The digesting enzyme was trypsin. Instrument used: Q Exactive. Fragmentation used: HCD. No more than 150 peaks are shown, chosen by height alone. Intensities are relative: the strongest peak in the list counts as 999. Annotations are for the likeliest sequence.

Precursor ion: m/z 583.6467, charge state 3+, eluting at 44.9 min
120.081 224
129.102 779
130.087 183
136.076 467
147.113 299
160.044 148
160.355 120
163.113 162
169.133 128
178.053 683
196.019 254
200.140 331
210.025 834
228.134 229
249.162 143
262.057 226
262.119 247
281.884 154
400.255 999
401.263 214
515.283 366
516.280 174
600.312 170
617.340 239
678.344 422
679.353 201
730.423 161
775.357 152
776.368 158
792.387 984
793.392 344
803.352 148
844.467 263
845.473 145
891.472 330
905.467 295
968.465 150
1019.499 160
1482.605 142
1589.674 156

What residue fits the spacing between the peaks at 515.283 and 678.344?
The gap amounts to 163.061; the matching residue is tyrosine (Y) at residue mass 163.063.

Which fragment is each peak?
imm(F): 120.081
y1-H2O: 129.102
y1-NH3: 130.087
imm(Y): 136.076
y1: 147.113
internal-NL-CO: 200.140
internal-NL: 228.134
internal-NF: 262.119
y4: 400.255
y4 M+1: 401.263
y5: 515.283
b5-NH3: 600.312
b5: 617.340
y6: 678.344
y6 M+1: 679.353
b6: 730.423
y7-NH3: 775.357
y7: 792.387
y7 M+1: 793.392
b7: 844.467
b7 M+1: 845.473
y8: 905.467

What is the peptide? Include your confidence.
LKNFNLNINYDGPVK (confidence 99%)

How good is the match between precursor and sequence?
Theoretical m/z 583.6492; mass error -4.3 ppm.